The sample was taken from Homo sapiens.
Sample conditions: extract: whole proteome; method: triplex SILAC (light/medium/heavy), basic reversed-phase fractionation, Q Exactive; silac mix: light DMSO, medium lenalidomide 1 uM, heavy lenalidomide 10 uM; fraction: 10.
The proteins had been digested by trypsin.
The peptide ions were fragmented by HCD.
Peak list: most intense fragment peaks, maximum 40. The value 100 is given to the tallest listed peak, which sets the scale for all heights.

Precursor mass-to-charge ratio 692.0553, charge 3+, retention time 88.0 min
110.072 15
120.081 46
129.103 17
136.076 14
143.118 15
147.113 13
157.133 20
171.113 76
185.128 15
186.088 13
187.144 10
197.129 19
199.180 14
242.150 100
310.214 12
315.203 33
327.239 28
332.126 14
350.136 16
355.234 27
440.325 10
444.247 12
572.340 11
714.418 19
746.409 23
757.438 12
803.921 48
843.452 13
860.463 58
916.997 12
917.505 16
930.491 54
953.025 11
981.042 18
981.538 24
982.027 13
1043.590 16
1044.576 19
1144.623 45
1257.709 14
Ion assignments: immonium F at 120.081 | y1-H2O at 129.103 | a2 at 143.118 | y1 at 147.113 | internal-AL-CO at 157.133 | b2 at 171.113 | internal-AL at 185.128 | b3 at 242.150 | y3 at 315.203 | a4 at 327.239 | internal-DSF-H2O at 332.126 | internal-DSF at 350.136 | b4 at 355.234 | y4 at 444.247 | y5 at 572.340 | y7 at 714.418 | y14^2+ at 746.409 | y15^2+ at 803.921 | y8 at 843.452 | y16^2+ at 860.463 | y17^2+ at 916.997 | y17^2+ isotope at 917.505 | y9 at 930.491 | y19^2+ at 981.042 | y19^2+ isotope at 981.538 | y11 at 1144.623 | y12 at 1257.709
Proposed peptide: LGALLDSFITISEAAKEPAK 0.99
Elemental formula: C94H156N22O30
Theoretical neutral mass: 2073.1358 Da
Neutral mass: 2073.144 Da